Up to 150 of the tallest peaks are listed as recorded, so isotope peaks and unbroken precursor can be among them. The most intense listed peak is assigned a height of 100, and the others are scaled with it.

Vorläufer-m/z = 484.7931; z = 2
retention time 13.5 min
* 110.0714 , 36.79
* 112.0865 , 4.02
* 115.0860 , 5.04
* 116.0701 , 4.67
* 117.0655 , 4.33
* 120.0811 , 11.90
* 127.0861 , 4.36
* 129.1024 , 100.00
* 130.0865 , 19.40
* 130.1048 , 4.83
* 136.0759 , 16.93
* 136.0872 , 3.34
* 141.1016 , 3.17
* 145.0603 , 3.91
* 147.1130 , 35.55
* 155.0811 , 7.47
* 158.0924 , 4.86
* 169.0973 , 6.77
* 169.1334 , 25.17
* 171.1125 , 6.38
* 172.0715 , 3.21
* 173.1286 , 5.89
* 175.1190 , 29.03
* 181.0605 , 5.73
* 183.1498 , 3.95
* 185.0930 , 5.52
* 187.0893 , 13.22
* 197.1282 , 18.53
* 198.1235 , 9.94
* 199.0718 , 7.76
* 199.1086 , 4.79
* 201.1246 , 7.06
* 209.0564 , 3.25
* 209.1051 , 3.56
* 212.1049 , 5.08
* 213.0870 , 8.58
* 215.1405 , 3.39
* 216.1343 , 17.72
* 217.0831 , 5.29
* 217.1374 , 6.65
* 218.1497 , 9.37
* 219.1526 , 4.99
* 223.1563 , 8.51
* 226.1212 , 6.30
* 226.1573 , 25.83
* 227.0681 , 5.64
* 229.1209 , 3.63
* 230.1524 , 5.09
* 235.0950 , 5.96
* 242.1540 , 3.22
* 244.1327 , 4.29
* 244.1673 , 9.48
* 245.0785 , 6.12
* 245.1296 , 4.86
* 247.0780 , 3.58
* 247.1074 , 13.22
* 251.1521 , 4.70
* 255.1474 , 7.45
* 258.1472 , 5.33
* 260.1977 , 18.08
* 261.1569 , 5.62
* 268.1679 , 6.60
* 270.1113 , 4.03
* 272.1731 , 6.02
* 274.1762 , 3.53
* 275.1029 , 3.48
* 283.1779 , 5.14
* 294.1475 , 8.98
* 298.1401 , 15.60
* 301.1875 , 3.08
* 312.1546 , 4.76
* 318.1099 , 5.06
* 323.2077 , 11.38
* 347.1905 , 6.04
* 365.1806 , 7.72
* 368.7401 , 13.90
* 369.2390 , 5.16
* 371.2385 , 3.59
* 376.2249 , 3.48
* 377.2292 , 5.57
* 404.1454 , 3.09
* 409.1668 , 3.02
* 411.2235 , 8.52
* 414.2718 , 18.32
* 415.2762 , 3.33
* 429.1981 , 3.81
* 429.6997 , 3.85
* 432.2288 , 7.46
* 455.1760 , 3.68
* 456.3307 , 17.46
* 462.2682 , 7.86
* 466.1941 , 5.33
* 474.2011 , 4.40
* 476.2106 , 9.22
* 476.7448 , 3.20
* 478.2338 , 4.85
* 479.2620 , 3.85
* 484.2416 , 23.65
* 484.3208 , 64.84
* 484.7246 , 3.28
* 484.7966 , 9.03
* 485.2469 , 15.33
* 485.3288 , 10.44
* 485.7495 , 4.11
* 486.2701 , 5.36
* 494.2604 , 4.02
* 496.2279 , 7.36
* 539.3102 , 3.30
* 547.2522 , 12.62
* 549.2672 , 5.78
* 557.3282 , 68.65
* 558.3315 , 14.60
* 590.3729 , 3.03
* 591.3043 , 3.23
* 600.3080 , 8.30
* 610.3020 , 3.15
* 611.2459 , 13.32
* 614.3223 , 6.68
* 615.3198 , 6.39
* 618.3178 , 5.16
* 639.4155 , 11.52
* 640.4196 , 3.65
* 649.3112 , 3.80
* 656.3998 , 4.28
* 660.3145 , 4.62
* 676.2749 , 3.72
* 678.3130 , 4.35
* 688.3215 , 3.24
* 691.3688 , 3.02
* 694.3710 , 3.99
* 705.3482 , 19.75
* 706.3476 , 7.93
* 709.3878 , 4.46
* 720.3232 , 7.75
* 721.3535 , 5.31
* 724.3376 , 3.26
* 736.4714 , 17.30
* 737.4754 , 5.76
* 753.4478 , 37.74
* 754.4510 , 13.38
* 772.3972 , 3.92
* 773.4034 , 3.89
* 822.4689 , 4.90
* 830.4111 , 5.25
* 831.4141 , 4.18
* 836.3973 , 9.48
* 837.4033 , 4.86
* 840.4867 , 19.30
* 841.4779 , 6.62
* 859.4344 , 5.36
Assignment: KSPVPAELK
Certainty: 99%
Mods: none
Chemical formula: C44H77N11O13
Calculated mass: 967.5702 Da
Mass error: +1.5 ppm
Share of listed intensity explained: 31%
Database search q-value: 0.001
Neutral mass: 967.572 Da
Stretches of unproven order: P5-E7
Identified fragments: 129.1024 y1-H2O, 130.0865 y1-NH3, 130.1048 y1-H2O M+1, 147.1130 y1, 198.1235 b2-H2O, 199.1086 b2-NH3, 216.1343 b2, 217.1374 b2 M+1, 260.1977 y2, 268.1679 internal VPA, 298.1401 internal PAE, 377.2292 y7 2+, 411.2235 internal PAEL, 494.2604 internal PVPAE, 539.3102 y5-H2O, 557.3282 y5, 558.3315 y5 M+1, 656.3998 y6, 691.3688 b7-H2O, 709.3878 b7, 753.4478 y7, 754.4510 y7 M+1, 822.4689 b8, 840.4867 y8
Looks chimeric with: SGPKPFSASKPDPPKPVAK/4 at m/z 484.52, with 145.0603 b2, 218.1497 y2, 414.2718 y4, 639.4155 y6, 736.4714 y7, 772.3972 b8, 859.4344 b9

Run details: The sample was sourced from Bos taurus. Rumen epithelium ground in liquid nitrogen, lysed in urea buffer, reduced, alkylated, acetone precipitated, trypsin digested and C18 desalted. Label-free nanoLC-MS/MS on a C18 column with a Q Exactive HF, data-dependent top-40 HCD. Sample details: strain: Holstein; material: rumen epithelium. The sample was digested using trypsin. Acquisition: HCD on Q Exactive HF.